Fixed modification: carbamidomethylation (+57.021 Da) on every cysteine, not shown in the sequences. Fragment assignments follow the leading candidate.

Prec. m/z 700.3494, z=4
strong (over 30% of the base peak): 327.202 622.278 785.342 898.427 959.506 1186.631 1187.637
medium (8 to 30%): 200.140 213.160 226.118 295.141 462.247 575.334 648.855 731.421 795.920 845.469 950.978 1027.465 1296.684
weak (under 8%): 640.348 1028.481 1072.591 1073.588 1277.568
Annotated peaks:
m/z 622.278: y5
m/z 785.342: y6 +Y
m/z 898.427: y7 +I
m/z 1027.465: y8 +E
m/z 1277.568: y10 +SY
m/z 648.855: b12(2+)
m/z 950.978: b17(2+)
m/z 640.348: b12-NH3(2+)
m/z 795.920: b15-H2O(2+)
m/z 226.118: int(PQ)
Potential peptides:
1. ARKPADWVITGTPQSYEIYGCMVR | 90%
Molecular formula: C124H192N34O36S2 | Calculated monoisotopic mass: 2797.3680 Da | Backbone bonds with an ion: 6 of 23 | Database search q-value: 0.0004 | Protein's organism: Pseudomonas putida | Measured neutral mass: 2797.368 Da
Apparently also in the isolation window: IVNLNNGVLGMVR (2+, m/z 699.90): b2 213.160, b3 327.202, y4 462.247, y5 575.334, y7 731.421, y8 845.469, y9 959.506, y10 1072.591, y11 1186.631

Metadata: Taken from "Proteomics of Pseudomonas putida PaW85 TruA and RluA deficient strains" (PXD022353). Organism(s): Pseudomonas putida KT2440. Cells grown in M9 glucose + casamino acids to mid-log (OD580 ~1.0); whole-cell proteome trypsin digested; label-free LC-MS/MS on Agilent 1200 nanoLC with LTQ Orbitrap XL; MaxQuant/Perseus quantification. Recorded for this sample: strain: PaW85 (KT2440 isogenic); material: whole cells; genotype: wild type; medium: M9 glucose + casamino acids; time: mid-log phase. The digesting enzyme was trypsin. Recorded on LTQ Orbitrap XL.